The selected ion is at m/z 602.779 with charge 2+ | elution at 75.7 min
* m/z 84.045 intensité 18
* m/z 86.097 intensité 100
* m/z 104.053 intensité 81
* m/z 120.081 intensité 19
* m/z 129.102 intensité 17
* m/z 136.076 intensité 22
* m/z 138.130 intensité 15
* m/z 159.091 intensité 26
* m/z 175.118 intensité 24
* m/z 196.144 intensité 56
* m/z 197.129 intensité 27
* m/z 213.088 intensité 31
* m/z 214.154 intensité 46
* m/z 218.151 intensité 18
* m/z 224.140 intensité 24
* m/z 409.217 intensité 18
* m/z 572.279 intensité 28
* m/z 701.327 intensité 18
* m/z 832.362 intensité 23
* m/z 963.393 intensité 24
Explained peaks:
Imm-L/I	86.097
Imm-M	104.053
a2+	214.154
y4+	572.279
y1+	175.118
b2-H2O+	224.140
y7+	963.393
y6+	832.362
Imm-Y	136.076
Imm-F	120.081
Imm-E-H2O	84.045
y5+	701.327
y3+	409.217
Best hit: QLMMEYFSR
Confidence: firm, 99%
PTMs: none; Molecular formula: C53H81N13O15S2; Calculated monoisotopic mass: 1203.5417 Da; Bonds covered: 6 of 8; Observed mass: 1203.543 Da

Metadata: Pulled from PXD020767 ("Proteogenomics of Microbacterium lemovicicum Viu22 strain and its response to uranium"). Organism: Microbacterium sp. LEw-1055. Proteolysis was carried out with trypsin. Mass spectrometer: Q Exactive HF.